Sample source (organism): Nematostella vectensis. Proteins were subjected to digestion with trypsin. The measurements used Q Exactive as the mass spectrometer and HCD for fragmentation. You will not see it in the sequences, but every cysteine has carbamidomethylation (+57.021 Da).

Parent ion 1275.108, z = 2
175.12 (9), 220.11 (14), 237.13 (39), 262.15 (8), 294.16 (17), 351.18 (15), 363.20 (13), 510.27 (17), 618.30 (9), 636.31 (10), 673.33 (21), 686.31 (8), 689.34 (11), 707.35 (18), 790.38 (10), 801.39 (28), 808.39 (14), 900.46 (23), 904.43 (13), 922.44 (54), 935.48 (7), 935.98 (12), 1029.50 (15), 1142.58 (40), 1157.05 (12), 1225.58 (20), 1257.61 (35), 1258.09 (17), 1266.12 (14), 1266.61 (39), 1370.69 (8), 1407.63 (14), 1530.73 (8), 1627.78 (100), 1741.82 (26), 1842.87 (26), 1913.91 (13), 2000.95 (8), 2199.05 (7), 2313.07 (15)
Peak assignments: 175.12 -> y1 +R | 262.15 -> y2 +S | 363.20 -> y3 +T | 510.27 -> y4 +F | 673.33 -> y5 +Y | 801.39 -> y6 +Q | 900.46 -> y7 +V | 1029.50 -> y8 +E | 1142.58 -> y9 +L | 1257.61 -> y10 +D | 1370.69 -> y11 +L | 1530.73 -> y12 +C | 1627.78 -> y13 +P | 1741.82 -> y14 +N | 1842.87 -> y15 +T | 1913.91 -> y16 +A | 2000.95 -> y17 +S | 2199.05 -> y19 +PT | 2313.07 -> y21 +GG | 1157.05 -> y21++ | 1225.58 -> y22++ +H | 237.13 -> b2 +VH | 294.16 -> b3 +G | 351.18 -> b4 +G | 636.31 -> b7 +PTS | 707.35 -> b8 +A | 808.39 -> b9 +T | 922.44 -> b10 +N | 1407.63 -> b14 | 618.30 -> b7-H2O | 689.34 -> b8-H2O | 790.38 -> b9-H2O | 904.43 -> b10-H2O
Potential peptides:
#1 VHGGPTSATNPCLDLEVQYFTSR - 99%
Formula: C110H169N31O37S; Calculated mass: 2548.2016 Da; Bonds covered: 21 of 22; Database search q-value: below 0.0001; Protein: Peptidase S9 prolyl oligopeptidase catalytic domain-containing protein (NEMVEDRAFT_v1g163628, A7RWV1); Measured neutral mass: 2548.201 Da